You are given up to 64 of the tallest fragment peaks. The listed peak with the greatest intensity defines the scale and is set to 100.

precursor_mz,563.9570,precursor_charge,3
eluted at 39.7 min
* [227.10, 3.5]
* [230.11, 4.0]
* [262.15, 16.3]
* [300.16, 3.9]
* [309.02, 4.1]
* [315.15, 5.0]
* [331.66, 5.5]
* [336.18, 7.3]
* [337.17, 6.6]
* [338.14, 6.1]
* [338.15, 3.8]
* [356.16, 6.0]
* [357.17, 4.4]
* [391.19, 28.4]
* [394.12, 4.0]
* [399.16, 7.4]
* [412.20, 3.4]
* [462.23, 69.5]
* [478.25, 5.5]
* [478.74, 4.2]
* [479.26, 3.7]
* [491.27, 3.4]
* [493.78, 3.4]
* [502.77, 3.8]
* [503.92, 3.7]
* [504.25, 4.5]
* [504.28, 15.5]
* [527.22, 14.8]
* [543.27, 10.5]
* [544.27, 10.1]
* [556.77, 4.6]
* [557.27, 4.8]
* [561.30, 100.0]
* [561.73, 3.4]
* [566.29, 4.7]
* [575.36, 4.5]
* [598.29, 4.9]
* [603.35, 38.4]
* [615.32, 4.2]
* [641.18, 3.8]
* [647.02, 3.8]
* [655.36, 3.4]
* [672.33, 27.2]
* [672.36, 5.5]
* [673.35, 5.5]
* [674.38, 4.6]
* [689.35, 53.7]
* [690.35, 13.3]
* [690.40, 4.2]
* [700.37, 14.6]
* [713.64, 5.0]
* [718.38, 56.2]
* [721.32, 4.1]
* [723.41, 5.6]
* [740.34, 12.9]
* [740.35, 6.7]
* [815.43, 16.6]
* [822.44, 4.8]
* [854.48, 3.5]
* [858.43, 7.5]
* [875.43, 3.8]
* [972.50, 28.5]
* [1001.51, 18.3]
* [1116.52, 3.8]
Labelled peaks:
| m/z | ion |
|---|---|
| 227.10 | b2-NH3 |
| 262.15 | y2 |
| 300.16 | VAE internal |
| 336.18 | y6-H2O^2 |
| 391.19 | b3 |
| 399.16 | DPW internal |
| 462.23 | y4 |
| 504.28 | b4 |
| 527.22 | DPWQ internal |
| 544.27 | y9^2 |
| 556.77 | b9-NH3^2 |
| 557.27 | b9-NH3^2 iso1 |
| 561.30 | y5 |
| 575.36 | a5 |
| 603.35 | b5 |
| 672.33 | y6-NH3 |
| 689.35 | y6 |
| 700.37 | b6-H2O |
| 718.38 | b6 |
| 815.43 | b7 |
| 875.43 | y7 |
| 972.50 | y8 |
| 1001.51 | b8 |
ID: KDFLVDPWQVAESR [99%]
PTMs: none; Molecular formula: C77H116N20O23; Precursor mass error: -1.8 ppm; Explained intensity: 72%; Bond coverage: 9 of 13; From protein: Indole-3-glycerol phosphate synthase (trpC, B8GWP9); Protein positions: 121-134; Species: Caulobacter vibrioides; Neutral mass: 1688.849 Da; Residues the ladder does not order: K1-F3, A11-E12, S13-R14

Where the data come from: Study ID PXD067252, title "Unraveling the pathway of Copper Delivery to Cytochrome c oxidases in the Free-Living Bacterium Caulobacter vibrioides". Source organism: Caulobacter vibrioides NA1000. Experimental condition: strain: NA1000; material: whole cells. The digesting enzyme was trypsin. Spectra were acquired on timsTOF Pro.